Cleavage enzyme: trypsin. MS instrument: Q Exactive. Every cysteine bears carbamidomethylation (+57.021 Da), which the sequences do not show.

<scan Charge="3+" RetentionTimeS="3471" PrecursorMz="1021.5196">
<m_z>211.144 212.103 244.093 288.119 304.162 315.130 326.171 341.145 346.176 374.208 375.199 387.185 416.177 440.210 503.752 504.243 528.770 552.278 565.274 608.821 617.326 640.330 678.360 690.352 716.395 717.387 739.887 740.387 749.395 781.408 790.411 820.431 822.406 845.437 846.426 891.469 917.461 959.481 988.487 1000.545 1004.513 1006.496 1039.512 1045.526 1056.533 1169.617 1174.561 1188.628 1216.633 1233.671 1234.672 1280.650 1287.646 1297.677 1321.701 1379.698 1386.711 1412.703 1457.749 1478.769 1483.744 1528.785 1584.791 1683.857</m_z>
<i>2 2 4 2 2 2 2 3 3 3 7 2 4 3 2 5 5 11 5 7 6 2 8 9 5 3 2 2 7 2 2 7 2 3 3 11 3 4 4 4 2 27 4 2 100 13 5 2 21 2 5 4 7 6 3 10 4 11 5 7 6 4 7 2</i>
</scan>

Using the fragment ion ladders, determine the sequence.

Neutral precursor mass: 3061.537 Da, from m/z 1021.5196 at charge 3+.

y ladder (C-terminus first), start = water + proton (19.018):
y2 304.162: +285.144 = a gap that could be E + R, or V + W
y3 375.199: +71.037 = A
y4 504.243: +129.044 = E
y5 617.326: +113.083 = L/I
y6 716.395: +99.069 = V
y7 845.437: +129.042 = E
y8 959.481: +114.044 = N
y9 1056.533: +97.052 = P
y10 1169.617: +113.084 = L/I
y11 1297.677: +128.060 = Q
y12 1412.703: +115.026 = D
y13 1483.744: +71.041 = A
y14 1584.791: +101.047 = T
y15 1683.857: +99.066 = V
Difference between MH+ and the last y ion: 1378.69 = residues not identified by this step

The b ions, taken from the N-terminus, build up from a proton (1.007):
b? 565.274: +564.267 = residues not identified by this step
b? 678.360: +113.086 = L/I
b? 749.395: +71.035 = A
b? 820.431: +71.036 = A
b? 891.469: +71.038 = A
b? 1006.496: +115.027 = D
b? 1216.633: +210.137 = a gap that could be L/I + P
b? 1379.698: +163.065 = Y
b? 1478.769: +99.071 = V

That gives [564.267 Da]LAAAD[210.137 Da]YVTADQLPNEVLEA[285.144 Da]; these steps do not settle the rest. I and L are not distinguished.

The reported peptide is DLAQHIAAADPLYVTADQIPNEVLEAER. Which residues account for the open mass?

564.267 = DLAQH (calculated 564.266)
210.137 = PL (calculated 210.137)
285.144 = ER (calculated 285.144)
Peptide mass: 3061.536 Da (calculated).

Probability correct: 0.99
Annotated peaks: y9 at 1056.533, b10 at 1006.496, b12 at 1216.633, y10 at 1169.617, y12 at 1412.703, b11^2 at 552.278, b9 at 891.469, b13 at 1379.698, b13^2 at 690.352, b6 at 678.360, y14 at 1584.791, b14 at 1478.769, b7 at 749.395, b8 at 820.431, y3 at 375.199, b12^2 at 608.821, y13 at 1483.744, y11 at 1297.677, y5 at 617.326, y4 at 504.243, y6 at 716.395, b5 at 565.274, y9^2 at 528.770, internal TADQ at 416.177, internal DQ at 244.093, b10-H2O at 988.487, y11-NH3 at 1280.650, y8 at 959.481, y9-NH3 at 1039.512, internal PNE at 341.145, internal PLY at 374.208, y7 at 845.437, internal PL at 211.144, b15^2 at 790.411, internal ADQ at 315.130, b10^2 at 503.752, b14^2 13C at 740.387, internal TAD at 288.119, b14^2 at 739.887, y15 at 1683.857, b15-H2O^2 at 781.408, internal PN at 212.103, internal VTAD at 387.185, internal DPL at 326.171, y2 at 304.162